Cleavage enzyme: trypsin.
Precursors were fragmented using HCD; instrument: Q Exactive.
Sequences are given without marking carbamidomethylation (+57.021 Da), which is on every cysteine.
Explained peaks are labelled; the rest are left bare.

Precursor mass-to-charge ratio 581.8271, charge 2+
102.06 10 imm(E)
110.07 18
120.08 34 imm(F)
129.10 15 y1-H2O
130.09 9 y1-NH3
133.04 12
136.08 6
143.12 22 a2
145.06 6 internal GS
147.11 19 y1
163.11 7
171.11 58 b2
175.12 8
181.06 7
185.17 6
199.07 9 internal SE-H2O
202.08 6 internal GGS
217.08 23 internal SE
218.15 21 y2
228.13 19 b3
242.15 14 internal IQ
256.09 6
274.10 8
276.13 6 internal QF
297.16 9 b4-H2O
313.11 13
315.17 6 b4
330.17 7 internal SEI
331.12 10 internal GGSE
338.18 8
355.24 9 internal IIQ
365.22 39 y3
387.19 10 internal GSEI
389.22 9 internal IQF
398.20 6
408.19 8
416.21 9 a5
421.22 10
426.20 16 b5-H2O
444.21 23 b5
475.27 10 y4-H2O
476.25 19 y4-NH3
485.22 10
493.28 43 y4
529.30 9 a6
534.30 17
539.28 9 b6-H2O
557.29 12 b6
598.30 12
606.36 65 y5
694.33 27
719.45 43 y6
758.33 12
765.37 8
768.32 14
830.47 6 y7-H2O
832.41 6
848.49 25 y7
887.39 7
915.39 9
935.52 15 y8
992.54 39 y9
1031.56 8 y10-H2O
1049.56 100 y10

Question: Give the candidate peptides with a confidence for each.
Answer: {"LGGSEIIQFAK": 0.99}
Probable second peptide in the scan: DEGLHTDFACLM[+15.9949]YR, charge 3, m/z 581.92; its peaks: 175.12 y1, 485.22 y3, 598.30 y4, 758.33 y5, 768.32 b7, 915.39 b8